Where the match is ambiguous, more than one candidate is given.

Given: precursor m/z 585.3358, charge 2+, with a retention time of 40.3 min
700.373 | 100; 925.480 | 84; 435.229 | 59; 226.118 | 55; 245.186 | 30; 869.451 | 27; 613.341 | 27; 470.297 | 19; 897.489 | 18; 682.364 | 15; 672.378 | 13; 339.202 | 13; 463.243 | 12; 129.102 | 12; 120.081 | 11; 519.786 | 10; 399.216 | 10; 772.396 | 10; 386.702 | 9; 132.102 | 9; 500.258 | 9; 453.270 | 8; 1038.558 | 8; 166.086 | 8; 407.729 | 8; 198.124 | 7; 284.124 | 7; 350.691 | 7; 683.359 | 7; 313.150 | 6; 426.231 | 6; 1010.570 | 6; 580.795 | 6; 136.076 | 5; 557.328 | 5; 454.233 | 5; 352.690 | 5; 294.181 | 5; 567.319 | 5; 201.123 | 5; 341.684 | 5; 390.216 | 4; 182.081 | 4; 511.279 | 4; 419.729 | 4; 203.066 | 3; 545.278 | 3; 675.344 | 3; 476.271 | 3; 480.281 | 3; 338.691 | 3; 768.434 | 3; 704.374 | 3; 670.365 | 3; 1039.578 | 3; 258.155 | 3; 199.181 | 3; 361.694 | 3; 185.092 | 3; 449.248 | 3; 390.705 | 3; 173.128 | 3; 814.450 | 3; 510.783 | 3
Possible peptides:
1. TRNQLSPQLL: 99%
Molecular formula: C50H88N16O16
Calculated mass: 1168.6564 Da
Precursor mass error: +0.5 ppm
Cleavages seen: 7 of 9
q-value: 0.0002
Organism: Homo sapiens
Peak annotations: b6+ 700.373, b8+ 925.480, int. PQ 226.118, y2+ 245.186, b5+ 613.341, y4+ 470.297, a8+ 897.489, b6-H2O+ 682.364, a6+ 672.378, int. PQL 339.202, b8++ 463.243, b9++ 519.786, b7++ 399.216, y1+ 132.102, b4+ 500.258, y4-NH3+ 453.270, b9+ 1038.558, int. PQ-CO 198.124, b6++ 350.691, int. SPQ 313.150, int. QLSP 426.231, a9+ 1010.570, y5+ 557.328, b8-H2O++ 454.233, int. LS 201.123, b6-H2O++ 341.684, b7-H2O++ 390.216, b9-NH3++ 511.279, b2+ 258.155, int. SP 185.092, b7-NH3++ 390.705, int. LS-CO 173.128, b9-H2O++ 510.783

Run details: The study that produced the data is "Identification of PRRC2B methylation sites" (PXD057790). The sample originates from Homo sapiens. Proteins were subjected to digestion with chymotrypsin. MS instrument: Q Exactive | fragmentation: HCD.